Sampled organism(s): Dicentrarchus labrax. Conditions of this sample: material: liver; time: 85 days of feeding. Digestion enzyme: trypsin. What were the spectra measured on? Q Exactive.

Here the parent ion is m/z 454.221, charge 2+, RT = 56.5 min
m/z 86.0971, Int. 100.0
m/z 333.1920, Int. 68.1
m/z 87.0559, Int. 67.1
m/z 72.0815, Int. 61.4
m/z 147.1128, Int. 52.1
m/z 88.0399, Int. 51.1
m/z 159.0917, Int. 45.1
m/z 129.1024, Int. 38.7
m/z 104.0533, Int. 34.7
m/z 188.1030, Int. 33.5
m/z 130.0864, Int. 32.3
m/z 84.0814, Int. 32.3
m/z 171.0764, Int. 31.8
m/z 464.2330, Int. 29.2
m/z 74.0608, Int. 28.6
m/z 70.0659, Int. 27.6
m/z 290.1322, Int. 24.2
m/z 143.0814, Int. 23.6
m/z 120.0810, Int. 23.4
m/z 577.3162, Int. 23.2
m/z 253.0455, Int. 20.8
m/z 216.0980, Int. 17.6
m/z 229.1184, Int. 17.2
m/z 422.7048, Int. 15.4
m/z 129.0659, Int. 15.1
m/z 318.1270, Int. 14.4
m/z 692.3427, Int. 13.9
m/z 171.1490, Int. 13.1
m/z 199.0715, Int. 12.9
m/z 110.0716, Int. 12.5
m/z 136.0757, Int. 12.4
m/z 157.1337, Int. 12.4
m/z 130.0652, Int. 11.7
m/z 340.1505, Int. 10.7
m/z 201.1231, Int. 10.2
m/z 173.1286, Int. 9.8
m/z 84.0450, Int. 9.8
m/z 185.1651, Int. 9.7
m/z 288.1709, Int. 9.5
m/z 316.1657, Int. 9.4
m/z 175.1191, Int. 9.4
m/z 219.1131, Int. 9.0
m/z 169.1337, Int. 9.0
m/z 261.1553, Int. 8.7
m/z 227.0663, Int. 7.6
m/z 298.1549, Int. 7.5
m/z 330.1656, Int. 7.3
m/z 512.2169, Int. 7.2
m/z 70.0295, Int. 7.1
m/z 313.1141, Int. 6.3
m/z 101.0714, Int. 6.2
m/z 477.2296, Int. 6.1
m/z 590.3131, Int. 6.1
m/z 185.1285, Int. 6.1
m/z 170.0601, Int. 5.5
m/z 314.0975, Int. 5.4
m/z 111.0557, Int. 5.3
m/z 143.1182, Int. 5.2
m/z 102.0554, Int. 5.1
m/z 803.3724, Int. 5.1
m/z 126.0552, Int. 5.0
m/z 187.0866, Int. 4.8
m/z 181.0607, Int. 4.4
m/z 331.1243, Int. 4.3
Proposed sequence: NTDLMWK [99%]
Formula: C40H62N10O12S | Theoretical neutral mass: 906.4269 Da | Backbone bonds with an ion: 5 of 6 | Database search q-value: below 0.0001 | Protein match: Dihydropteridine reductase (A0A8C4FEM5) | Residues: 97-103 | Neutral mass: 906.427 Da | Order not shown by the fragments: N1-T2
Identified fragments: y1 147.11, y2 333.19, y3 464.23, y4 577.32, y5 692.34, b2 216.10, b3 331.12, y1-18 129.10, y1-17 130.09, y2-17 316.17, b2-17 199.07, b3-18 313.11, b3-17 314.10, a1 87.06, a2 188.10, DL-28 internal 201.12, DL internal 229.12, MW-28 internal 290.13, MW internal 318.13, TDL internal 330.17, imm(T) 74.06, imm(K-17) 84.08, imm(L/I) 86.10, imm(D) 88.04, imm(M) 104.05, imm(W) 159.09